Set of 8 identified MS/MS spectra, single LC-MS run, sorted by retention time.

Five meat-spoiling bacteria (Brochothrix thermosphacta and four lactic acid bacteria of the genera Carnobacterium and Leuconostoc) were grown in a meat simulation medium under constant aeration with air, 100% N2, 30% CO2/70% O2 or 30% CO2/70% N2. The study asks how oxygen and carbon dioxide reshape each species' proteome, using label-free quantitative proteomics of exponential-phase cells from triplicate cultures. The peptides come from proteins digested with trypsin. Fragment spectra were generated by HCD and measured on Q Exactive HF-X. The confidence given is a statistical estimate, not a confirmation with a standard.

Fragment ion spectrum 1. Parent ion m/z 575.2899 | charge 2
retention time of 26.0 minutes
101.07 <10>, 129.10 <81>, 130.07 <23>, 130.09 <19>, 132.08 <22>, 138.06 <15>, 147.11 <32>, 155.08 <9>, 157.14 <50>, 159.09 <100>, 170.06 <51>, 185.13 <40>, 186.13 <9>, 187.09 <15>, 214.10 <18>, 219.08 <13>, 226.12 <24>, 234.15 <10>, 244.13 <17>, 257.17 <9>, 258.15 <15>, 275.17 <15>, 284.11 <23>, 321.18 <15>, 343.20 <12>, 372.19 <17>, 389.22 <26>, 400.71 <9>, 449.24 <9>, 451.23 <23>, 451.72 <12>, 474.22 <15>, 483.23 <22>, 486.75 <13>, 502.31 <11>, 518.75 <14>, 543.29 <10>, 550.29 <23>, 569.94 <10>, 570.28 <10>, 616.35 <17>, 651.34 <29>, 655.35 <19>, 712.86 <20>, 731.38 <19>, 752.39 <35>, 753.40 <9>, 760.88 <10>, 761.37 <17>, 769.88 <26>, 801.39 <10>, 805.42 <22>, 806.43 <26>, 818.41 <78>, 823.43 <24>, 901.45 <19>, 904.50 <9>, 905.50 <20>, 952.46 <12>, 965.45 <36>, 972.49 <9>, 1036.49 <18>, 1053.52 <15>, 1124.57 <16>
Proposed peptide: LAM(ox)SDNLNQK
Probability correct: 99%
Theoretical neutral mass: 1148.5496 Da
Bonds covered: 9 of 9
Ion assignments: {"101.07": "immonium Q", "129.10": "y1-H2O", "130.09": "y1-NH3", "147.11": "y1", "157.14": "a2", "185.13": "b2", "257.17": "y2-H2O", "258.15": "y2-NH3", "275.17": "y2", "372.19": "y3-NH3", "389.22": "y3", "400.71": "y7-H2O++", "451.23": "y8-CH4SO++", "474.22": "y8-H2O++", "483.23": "y8++", "486.75": "y9-CH4SO++", "502.31": "y4", "518.75": "y9++", "616.35": "y5", "731.38": "y6", "801.39": "y7-NH3", "818.41": "y7", "901.45": "y8-CH4SO", "965.45": "y8", "1036.49": "y9"}

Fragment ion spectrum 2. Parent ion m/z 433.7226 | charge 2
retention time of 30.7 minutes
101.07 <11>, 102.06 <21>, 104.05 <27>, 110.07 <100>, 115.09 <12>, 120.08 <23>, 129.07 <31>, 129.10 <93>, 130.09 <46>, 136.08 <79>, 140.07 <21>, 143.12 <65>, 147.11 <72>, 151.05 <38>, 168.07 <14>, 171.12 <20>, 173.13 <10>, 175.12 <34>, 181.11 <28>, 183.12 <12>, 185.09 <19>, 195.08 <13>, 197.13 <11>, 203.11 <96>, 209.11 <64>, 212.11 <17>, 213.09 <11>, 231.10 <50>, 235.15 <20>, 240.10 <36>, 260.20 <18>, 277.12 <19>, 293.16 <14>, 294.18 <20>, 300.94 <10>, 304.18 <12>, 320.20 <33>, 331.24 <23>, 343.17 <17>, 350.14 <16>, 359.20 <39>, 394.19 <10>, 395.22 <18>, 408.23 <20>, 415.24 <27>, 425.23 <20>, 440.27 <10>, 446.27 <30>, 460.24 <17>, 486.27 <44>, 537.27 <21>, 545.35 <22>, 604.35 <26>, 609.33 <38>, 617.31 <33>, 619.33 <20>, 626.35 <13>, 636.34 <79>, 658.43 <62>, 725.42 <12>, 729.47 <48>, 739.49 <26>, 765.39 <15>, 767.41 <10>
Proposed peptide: TEVENFK
Probability correct: 99%
Theoretical neutral mass: 865.4181 Da
Bonds covered: 6 of 6
Ion assignments: {"102.06": "immonium E", "120.08": "immonium F", "129.10": "y1-H2O", "130.09": "y1-NH3", "147.11": "y1", "203.11": "a2", "213.09": "b2-H2O", "231.10": "b2", "294.18": "y2", "343.17": "internal-VEN", "408.23": "y3", "537.27": "y4", "636.34": "y5", "765.39": "y6"}

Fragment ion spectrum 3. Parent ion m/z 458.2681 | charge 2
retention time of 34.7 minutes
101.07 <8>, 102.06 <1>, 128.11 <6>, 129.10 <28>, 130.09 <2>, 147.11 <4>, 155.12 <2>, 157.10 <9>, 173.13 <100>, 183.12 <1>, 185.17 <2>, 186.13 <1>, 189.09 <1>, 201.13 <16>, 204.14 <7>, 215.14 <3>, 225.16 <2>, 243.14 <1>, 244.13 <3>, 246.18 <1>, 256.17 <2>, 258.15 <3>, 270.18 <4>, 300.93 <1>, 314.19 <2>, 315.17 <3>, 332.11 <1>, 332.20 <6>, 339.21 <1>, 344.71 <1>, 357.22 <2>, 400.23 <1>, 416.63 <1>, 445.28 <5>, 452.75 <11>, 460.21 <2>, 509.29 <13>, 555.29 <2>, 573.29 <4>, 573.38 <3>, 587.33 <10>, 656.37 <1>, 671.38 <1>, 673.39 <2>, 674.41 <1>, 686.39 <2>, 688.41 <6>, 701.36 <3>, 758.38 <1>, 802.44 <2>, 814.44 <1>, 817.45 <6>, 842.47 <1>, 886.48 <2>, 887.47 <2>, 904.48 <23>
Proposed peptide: LEQLEGVK
Probability correct: 90%
Theoretical neutral mass: 914.5073 Da
Bonds covered: 4 of 7
Ion assignments: {"101.07": "immonium Q", "102.06": "immonium E", "129.10": "y1-H2O", "130.09": "y1-NH3", "147.11": "y1", "215.14": "a2", "243.14": "b2", "246.18": "y2", "656.37": "y6-NH3", "673.39": "y6", "802.44": "y7"}
Probably mixed in: TVGVISEDKIQGK (3+), giving b2 201.13, y2 204.14, b3 258.15, y3 332.20, b4 357.22, y4 445.28, y5 573.38, b7 686.39, y6 688.41, y7 817.45, y8 904.48

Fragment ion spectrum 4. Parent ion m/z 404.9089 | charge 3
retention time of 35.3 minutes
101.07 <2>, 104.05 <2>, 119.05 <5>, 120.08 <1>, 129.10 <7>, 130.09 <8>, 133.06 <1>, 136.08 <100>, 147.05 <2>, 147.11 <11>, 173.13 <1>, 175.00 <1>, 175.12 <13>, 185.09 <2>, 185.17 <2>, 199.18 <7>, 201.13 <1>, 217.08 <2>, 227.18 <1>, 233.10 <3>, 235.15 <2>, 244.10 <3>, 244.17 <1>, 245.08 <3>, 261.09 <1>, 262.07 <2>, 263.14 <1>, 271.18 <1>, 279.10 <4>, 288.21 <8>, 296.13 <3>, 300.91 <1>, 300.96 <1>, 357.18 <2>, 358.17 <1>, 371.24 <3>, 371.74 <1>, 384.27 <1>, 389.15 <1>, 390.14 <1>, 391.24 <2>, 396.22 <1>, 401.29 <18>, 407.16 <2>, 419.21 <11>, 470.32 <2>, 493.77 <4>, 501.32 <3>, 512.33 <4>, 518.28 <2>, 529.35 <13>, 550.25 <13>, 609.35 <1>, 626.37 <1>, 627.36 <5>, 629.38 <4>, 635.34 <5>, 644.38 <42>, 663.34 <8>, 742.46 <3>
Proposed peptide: LIDELQTRPK
Probability correct: 90%
Theoretical neutral mass: 1211.6874 Da
Bonds covered: 6 of 9
Ion assignments: {"101.07": "immonium Q", "129.10": "y1-H2O", "130.09": "y1-NH3", "147.11": "y1", "199.18": "a2", "227.18": "b2", "244.17": "y2", "371.74": "y6++", "493.77": "y8++", "501.32": "y4", "629.38": "y5", "742.46": "y6"}

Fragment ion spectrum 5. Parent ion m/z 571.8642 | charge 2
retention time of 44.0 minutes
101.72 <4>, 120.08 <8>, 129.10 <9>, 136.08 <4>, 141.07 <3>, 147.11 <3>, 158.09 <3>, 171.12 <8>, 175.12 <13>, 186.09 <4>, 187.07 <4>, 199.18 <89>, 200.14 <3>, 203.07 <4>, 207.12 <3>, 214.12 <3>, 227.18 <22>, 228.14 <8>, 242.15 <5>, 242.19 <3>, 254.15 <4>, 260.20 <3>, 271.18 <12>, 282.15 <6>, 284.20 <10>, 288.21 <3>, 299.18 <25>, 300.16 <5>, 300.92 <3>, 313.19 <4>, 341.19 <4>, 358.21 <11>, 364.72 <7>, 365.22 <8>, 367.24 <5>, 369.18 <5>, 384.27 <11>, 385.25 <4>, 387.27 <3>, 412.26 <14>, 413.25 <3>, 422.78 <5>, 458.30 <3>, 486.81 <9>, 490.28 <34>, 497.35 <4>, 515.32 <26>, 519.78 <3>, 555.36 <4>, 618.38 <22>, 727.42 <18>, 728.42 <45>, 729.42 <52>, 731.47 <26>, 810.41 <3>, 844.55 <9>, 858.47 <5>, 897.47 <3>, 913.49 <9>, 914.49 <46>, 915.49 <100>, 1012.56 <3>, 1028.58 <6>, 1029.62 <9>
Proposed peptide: IGGALLKPAFR
Probability correct: 99%
Theoretical neutral mass: 1141.6972 Da
Bonds covered: 8 of 10
Ion assignments: {"120.08": "immonium F", "158.09": "y1-NH3", "171.12": "b2", "175.12": "y1", "186.09": "internal-GGA", "200.14": "a3", "228.14": "b3", "242.15": "internal-GAL", "271.18": "a4", "299.18": "b4", "367.24": "b8-NH3++", "384.27": "a5", "412.26": "b5", "422.78": "y7++", "458.30": "y8++", "486.81": "y9++", "490.28": "y4", "515.32": "y10++", "618.38": "y5", "731.47": "y6", "844.55": "y7"}

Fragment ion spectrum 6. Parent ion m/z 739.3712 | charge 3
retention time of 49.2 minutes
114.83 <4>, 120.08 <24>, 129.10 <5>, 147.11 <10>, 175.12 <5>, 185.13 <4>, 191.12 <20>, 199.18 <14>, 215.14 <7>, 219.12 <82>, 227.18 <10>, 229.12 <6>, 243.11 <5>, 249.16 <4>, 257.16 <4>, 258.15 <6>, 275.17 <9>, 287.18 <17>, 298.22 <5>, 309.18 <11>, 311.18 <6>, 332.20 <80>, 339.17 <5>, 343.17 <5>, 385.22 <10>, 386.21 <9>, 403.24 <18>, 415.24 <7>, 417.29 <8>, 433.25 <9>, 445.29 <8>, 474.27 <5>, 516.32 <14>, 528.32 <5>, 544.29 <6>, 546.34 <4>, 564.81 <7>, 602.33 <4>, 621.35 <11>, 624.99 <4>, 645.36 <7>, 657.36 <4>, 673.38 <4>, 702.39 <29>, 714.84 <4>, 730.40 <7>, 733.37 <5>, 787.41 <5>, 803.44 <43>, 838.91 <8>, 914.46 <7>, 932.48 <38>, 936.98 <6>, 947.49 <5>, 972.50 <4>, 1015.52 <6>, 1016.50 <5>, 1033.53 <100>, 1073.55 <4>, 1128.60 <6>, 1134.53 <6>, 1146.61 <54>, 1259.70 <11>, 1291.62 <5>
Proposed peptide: QNIVFWHSMTGQNAQAIDR
Probability correct: 90%
Theoretical neutral mass: 2215.0593 Da
Bonds covered: 11 of 18
Ion assignments: {"120.08": "immonium F", "175.12": "y1", "243.11": "b2", "339.17": "b3-NH3", "385.22": "y3-H2O", "386.21": "y3-NH3", "403.24": "y3", "474.27": "y4", "602.33": "b5", "673.38": "y6", "714.84": "y13++", "733.37": "parent-H2O+++", "787.41": "y7", "972.50": "y9", "1073.55": "y10", "1291.62": "y12"}
Probably mixed in: FAILTETGEIQQK (2+), giving y1 147.11, b2 219.12, y2 275.17, b3 332.20, b4 445.29, y4 516.32, y5 645.36, y6 702.39, y7 803.44, y8 932.48, y9 1033.53, y10 1146.61, y11 1259.70

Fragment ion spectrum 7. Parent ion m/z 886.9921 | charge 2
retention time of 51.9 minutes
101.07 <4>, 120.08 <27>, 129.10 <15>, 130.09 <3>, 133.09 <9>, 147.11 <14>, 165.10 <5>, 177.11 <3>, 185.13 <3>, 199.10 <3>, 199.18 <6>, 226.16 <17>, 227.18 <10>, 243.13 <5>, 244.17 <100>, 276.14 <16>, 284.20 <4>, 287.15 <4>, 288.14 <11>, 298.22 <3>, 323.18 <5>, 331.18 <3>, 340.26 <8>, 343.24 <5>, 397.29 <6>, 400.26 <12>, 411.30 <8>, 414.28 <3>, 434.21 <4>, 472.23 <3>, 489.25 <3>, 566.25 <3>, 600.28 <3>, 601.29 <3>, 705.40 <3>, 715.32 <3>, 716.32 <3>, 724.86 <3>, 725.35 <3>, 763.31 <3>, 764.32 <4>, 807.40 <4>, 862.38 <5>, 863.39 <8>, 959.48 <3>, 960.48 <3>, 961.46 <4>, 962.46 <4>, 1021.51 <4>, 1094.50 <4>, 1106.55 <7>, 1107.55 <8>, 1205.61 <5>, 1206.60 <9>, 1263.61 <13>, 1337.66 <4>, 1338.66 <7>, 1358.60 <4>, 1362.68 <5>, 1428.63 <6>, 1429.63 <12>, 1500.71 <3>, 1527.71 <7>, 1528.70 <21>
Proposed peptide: LILAVGGQSNDFGTPGVK
Probability correct: 90%
Theoretical neutral mass: 1771.9468 Da
Bonds covered: 8 of 17
Ion assignments: {"101.07": "immonium Q", "120.08": "immonium F", "129.10": "y1-H2O", "130.09": "y1-NH3", "147.11": "y1", "199.18": "a2", "227.18": "b2", "284.20": "internal-LAV", "298.22": "internal-ILA", "340.26": "b3", "397.29": "internal-ILAV", "400.26": "y4", "411.30": "b4", "705.40": "y7", "1021.51": "y10", "1263.61": "y13", "1362.68": "y14"}

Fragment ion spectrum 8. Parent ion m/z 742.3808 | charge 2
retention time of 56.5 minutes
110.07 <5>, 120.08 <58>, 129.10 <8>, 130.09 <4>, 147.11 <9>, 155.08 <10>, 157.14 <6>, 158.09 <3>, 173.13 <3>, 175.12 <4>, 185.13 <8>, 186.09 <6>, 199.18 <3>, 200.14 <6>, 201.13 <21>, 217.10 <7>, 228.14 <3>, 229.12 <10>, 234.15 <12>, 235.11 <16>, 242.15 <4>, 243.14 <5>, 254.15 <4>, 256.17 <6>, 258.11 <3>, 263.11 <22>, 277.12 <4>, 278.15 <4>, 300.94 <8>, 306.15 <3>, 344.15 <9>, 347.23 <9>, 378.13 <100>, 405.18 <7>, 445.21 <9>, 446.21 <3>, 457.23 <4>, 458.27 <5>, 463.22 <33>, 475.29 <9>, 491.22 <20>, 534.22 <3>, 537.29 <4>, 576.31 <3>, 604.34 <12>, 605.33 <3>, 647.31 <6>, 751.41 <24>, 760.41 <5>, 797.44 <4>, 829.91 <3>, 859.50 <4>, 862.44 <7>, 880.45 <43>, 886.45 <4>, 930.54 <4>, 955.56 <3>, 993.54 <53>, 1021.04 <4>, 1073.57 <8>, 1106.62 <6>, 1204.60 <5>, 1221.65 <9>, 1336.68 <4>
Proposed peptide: FDDIIEFEQLSK
Probability correct: 99%
Theoretical neutral mass: 1482.7242 Da
Bonds covered: 11 of 11
Ion assignments: {"120.08": "immonium F", "129.10": "y1-H2O", "130.09": "y1-NH3", "147.11": "y1", "173.13": "internal-LS-CO", "201.13": "internal-LS", "229.12": "internal-DI", "234.15": "y2", "235.11": "a2", "242.15": "internal-QL", "243.14": "internal-IE", "258.11": "internal-EQ", "263.11": "b2", "277.12": "internal-EF", "344.15": "internal-DDI", "347.23": "y3", "378.13": "b3", "405.18": "internal-FEQ", "463.22": "a4", "475.29": "y4", "491.22": "b4", "534.22": "internal-EFEQ", "604.34": "y5", "751.41": "y6", "862.44": "y7-H2O", "880.45": "y7", "993.54": "y8", "1106.62": "y9", "1221.65": "y10", "1336.68": "y11"}